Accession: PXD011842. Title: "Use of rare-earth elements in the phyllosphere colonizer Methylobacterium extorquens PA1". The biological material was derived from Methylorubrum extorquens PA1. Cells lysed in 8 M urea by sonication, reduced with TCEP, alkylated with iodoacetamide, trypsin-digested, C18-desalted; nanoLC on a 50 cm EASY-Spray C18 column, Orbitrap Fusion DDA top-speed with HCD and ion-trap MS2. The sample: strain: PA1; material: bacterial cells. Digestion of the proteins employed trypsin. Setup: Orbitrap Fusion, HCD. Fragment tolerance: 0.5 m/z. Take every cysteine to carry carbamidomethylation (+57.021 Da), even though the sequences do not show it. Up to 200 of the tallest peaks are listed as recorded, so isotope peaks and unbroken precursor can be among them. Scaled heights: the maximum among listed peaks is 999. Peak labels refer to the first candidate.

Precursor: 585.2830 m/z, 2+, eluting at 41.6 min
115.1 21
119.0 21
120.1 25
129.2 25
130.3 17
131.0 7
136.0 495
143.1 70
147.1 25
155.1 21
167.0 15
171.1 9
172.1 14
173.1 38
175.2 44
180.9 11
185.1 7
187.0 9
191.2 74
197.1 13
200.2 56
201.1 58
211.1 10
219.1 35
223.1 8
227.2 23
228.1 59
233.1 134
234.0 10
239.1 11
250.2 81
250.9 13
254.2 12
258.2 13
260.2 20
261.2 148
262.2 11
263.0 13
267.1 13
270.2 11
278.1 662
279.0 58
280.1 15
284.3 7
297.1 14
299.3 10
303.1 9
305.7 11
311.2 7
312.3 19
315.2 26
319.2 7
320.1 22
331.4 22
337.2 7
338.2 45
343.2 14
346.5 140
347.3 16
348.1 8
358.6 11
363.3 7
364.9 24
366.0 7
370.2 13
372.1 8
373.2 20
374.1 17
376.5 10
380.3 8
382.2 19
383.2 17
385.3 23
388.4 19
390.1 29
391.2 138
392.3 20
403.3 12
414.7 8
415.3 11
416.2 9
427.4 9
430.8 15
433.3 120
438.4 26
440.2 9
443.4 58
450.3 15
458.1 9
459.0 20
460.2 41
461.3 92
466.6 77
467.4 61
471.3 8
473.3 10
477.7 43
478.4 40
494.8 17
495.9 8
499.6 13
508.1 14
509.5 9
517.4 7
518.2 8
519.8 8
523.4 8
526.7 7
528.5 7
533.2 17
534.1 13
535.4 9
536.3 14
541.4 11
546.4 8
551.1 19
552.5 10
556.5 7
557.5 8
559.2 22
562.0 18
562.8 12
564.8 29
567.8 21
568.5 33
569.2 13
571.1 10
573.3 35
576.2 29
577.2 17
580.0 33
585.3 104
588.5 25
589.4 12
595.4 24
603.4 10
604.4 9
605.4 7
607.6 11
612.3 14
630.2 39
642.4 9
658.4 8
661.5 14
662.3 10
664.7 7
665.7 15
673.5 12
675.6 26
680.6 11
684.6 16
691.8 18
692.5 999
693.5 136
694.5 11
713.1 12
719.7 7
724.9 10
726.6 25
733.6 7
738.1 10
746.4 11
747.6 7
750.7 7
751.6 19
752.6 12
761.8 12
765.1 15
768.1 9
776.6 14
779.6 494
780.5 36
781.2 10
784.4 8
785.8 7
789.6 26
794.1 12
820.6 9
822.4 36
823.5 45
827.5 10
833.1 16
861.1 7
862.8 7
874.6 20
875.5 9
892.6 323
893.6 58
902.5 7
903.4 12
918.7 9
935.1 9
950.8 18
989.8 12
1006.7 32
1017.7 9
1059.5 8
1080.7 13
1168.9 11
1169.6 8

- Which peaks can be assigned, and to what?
  692.5 y(5), 278.1 b(2), 779.6 y(6), 892.6 y(7), 261.2 b(2)-NH3, 391.2 b(3), 693.5 y(5) isotope, 461.3 b(4)-NH3, 250.2 a(2), 893.6 y(7) isotope, 175.2 y(1), 478.4 b(4), 780.5 y(6) isotope, 1006.7 y(8), 595.4 y(4), 260.2 b(2)-H2O, 392.3 b(3) isotope, 373.2 b(3)-H2O, 874.6 y(7)-H2O, 875.5 y(7)-H2O isotope

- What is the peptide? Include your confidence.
  YNLSPEQYR
How sure: 99%

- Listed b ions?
  b2, b3 and b4.